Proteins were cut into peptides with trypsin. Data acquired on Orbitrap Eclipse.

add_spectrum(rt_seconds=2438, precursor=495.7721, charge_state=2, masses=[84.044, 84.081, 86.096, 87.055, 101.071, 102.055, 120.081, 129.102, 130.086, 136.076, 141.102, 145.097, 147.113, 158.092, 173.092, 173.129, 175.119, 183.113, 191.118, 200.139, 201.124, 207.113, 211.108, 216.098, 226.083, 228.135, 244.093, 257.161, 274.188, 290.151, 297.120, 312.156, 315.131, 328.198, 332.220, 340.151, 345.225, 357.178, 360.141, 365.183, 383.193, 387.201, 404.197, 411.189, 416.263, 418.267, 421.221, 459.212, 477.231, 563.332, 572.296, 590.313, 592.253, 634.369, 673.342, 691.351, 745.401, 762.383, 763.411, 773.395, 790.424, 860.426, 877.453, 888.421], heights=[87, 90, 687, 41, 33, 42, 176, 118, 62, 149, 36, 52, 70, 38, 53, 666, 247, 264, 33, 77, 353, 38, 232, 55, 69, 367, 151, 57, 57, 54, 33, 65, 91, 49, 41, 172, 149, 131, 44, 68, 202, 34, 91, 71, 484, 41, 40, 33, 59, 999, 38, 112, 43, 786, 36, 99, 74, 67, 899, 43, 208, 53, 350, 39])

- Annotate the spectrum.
  y1 +R (175.119) | y2 +V (274.188) | y3 +A (345.225) | y4 +A (416.263) | y5 +F (563.332) | y6 +A (634.369) | y7 +E (763.411) | y8 +N (877.453) | b2 +LN (228.135) | b3 +E (357.178) | y1-NH3 (158.092) | y2-NH3 (257.161) | y3-NH3 (328.198) | y7-H2O (745.401) | y8-NH3 (860.426) | b2-NH3 (211.108) | b3-NH3 (340.151) | b4-NH3 (411.189) | a2 (200.139) | internal NE-CO (216.098) | internal NE-H2O (226.083) | internal NE (244.093) | internal AFA (290.151) | internal NEA-H2O (297.120) | internal NEA (315.131) | imm E-H2O (84.044) | imm L/I (86.096) | imm N (87.055) | imm E (102.055) | imm F (120.081)

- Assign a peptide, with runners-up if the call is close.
  LNEAFAAVR 99%